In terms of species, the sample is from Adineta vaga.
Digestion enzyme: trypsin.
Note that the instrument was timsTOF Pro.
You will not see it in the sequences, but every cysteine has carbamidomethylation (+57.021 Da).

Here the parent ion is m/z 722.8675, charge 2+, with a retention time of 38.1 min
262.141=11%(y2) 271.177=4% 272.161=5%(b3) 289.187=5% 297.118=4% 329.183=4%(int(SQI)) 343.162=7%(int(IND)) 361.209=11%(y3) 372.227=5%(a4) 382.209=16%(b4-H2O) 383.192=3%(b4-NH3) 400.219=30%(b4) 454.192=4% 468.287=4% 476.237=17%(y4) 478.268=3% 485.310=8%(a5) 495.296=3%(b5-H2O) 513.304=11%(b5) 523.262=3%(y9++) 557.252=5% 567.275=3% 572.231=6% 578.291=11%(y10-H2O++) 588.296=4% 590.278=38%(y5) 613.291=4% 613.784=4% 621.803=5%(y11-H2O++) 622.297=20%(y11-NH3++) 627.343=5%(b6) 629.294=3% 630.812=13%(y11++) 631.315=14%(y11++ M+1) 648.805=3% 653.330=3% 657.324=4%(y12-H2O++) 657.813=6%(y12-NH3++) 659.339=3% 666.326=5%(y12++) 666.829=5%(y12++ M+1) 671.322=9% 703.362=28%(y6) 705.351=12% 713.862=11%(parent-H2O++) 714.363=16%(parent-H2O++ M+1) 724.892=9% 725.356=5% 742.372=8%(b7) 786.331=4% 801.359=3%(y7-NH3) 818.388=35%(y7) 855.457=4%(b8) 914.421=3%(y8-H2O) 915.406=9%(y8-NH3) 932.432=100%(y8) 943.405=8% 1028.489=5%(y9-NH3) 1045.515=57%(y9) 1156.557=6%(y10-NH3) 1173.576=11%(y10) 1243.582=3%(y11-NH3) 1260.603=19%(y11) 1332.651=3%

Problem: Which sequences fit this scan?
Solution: LASQINDINDVDK
Reliability: confident, 99%

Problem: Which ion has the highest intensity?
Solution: Ion: y8. m/z: 932.432. Corresponds to the last 8 residues (NDINDVDK), charge 1+.